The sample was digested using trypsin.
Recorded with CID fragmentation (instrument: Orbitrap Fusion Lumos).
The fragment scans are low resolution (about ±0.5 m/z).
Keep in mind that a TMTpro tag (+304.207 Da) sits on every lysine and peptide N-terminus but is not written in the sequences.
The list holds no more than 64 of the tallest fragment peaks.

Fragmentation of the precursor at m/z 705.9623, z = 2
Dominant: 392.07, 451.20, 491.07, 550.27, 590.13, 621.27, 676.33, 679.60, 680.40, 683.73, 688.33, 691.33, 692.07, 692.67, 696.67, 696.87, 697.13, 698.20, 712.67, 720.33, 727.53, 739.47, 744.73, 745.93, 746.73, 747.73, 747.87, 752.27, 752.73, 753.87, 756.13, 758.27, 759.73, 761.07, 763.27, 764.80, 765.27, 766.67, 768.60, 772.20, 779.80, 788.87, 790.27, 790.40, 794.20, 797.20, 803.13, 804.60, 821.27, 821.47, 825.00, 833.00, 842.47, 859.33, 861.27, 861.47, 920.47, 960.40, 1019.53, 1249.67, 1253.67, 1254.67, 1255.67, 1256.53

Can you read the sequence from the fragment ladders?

The precursor has m/z 705.9623 and charge 2+, which gives a neutral mass of 1409.910 Da.

y series from the C-terminal end, starting value H2O + H+ (19.018):
y1 451.20: +432.18 = K(+304.21)
y2 550.27: +99.07 = V
y3 621.27: +71.00 = A
y4 720.33: +99.06 = V
y5 821.47: +101.14 = T
y6 920.47: +99.00 = V
y7 1019.53: +99.06 = V
Last y ion to whole peptide (MH+): 391.39 = S with the terminal +304.21

For the b series, read from the N-terminus and start from a proton (1.007):
b1 392.07: +391.06 = S with the terminal +304.21
b2 491.07: +99.00 = V
b3 590.13: +99.06 = V
b4 691.33: +101.20 = T
b5 790.40: +99.07 = V
b6 861.27: +70.87 = A
b7 960.40: +99.13 = V
What is left from the last b ion to MH+ less water: 432.51 = K(+304.21)

The peptide matched here is SVVTVAVK; its mass is calculated as 1409.910 Da.

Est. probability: 0.99
Marked peaks:
mz,ion
451.20,y1+
550.27,y2+
621.27,y3+
720.33,y4+
821.47,y5+
920.47,y6+
1019.53,y7+
392.07,b1+
491.07,b2+
590.13,b3+
691.33,b4+
790.40,b5+
861.27,b6+
960.40,b7+
696.87,precursor-H2O++